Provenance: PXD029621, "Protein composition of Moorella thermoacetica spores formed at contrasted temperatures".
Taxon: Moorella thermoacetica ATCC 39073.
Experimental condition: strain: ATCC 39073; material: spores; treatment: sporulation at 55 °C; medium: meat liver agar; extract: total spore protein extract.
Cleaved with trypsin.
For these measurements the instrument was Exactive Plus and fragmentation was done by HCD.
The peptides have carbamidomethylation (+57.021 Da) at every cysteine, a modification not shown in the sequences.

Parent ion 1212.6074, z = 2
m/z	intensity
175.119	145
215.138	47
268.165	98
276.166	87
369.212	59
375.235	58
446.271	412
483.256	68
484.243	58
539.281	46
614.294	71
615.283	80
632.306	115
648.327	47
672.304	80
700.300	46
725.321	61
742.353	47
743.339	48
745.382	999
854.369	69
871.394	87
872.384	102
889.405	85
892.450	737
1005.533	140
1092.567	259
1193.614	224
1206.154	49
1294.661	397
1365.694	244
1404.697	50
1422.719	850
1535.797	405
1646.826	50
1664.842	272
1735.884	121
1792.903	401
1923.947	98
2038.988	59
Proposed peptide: ATITNMGAELGATTSIFPSDAVTR - 99%
Chemical formula: C103H170N28O37S
Mass error: +0.0 ppm
Backbone bonds with an ion: 18 of 23
Measured neutral mass: 2423.200 Da
Order not shown by the fragments: A1-N5, S19-D20
Peak labels: 175.119 y1; 276.166 y2; 375.235 y3; 446.271 y4; 648.327 y6; 745.382 y7; 892.450 y8; 1005.533 y9; 1092.567 y10; 1193.614 y11; 1294.661 y12; 1365.694 y13; 1422.719 y14; 1535.797 y15; 1664.842 y16; 1735.884 y17; 1792.903 y18; 1923.947 y19; 632.306 b6; 889.405 b9; 1404.697 y14-H2O; 1646.826 y16-H2O; 268.165 b3-H2O; 369.212 b4-H2O; 483.256 b5-H2O; 484.243 b5-NH3; 614.294 b6-H2O; 615.283 b6-NH3; 672.304 b7-NH3; 742.353 b8-H2O; 743.339 b8-NH3; 871.394 b9-H2O; 872.384 b9-NH3; 215.138 internal TI